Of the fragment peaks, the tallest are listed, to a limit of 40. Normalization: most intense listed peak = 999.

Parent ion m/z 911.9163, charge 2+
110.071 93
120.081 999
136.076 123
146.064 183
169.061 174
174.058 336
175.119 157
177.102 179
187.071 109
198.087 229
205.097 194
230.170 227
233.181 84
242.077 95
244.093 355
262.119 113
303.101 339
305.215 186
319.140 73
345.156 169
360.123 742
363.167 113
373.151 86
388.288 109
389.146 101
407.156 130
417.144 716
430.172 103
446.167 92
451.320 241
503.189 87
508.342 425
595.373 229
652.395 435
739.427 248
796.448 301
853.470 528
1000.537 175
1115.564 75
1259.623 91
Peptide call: (+42.01)-MEGGFGSDFGGSGSGK(+304.21)
Confidence in the match: secure
Molecular formula: C71[13C]7H116N18[15N]2O28S
Calculated mass: 1821.8164 Da
Error: +0.9 ppm
Cleavages seen: 14 of 15
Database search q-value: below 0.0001
Protein: Mitochondrial import inner membrane translocase subunit Tim13 (TIMM13, Q9Y5L4)
Organism: Homo sapiens
Order taken from the database: G6-S7
Peak identities:
mz,ion
120.081,imm. F
360.123,b3
417.144,b4
853.470,y7
652.395,y4
508.342,y2
244.093,int. EGG
303.101,b2
174.058,b1
796.448,y6
739.427,y5
451.320,y1
595.373,y3
205.097,int. GF
305.215,cleaved tag
146.064,a1
177.102,int. GF-CO
1000.537,y8
169.061,int. EG-H2O
407.156,int. FGSD
262.119,int. GGF
187.071,int. EG
389.146,a4
1259.623,y11
1115.564,y9
319.140,int. GGFG

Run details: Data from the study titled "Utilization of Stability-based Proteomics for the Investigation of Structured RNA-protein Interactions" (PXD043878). The sample was prepared from Homo sapiens. The sample: strain: LNCaP; material: nuclear lysate. The protein sample was treated with trypsin for digestion. Instrument used: Orbitrap Exploris 480. Fragmentation used: HCD.